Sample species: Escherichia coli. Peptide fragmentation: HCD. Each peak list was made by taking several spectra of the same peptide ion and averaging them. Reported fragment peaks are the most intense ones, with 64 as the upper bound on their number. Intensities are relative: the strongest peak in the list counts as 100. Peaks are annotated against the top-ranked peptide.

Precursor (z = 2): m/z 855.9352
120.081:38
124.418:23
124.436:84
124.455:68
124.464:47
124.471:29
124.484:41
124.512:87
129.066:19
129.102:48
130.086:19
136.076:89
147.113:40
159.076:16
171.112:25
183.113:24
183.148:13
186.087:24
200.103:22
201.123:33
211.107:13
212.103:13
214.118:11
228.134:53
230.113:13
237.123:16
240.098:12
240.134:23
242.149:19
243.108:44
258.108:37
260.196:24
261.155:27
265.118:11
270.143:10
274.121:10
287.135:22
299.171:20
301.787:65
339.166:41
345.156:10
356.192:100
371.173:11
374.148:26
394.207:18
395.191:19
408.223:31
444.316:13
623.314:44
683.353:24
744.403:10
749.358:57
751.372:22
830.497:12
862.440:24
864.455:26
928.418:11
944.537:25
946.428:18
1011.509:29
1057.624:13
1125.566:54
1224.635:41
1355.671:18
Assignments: 120.08 -> imm F | 129.10 -> y1-H2O | 130.09 -> y1-NH3 | 147.11 -> y1 | 211.11 -> b2-NH3 | 228.13 -> b2 | 261.16 -> y2 | 339.17 -> b3-NH3 | 345.16 -> MVN internal | 356.19 -> b3 | 374.15 -> NQM internal | 408.22 -> y3 | 623.31 -> y5 | 751.37 -> y6 | 864.46 -> y7 | 1125.57 -> y9 | 1224.64 -> y10 | 1355.67 -> y11
Interpretation: LNQMVNFLQSQFNK
How sure: high
PTMs: none; Protein: GTP pyrophosphokinase (relA, P0AG20); Order not shown by the fragments: L1-N2, N6-F7, S10-Q11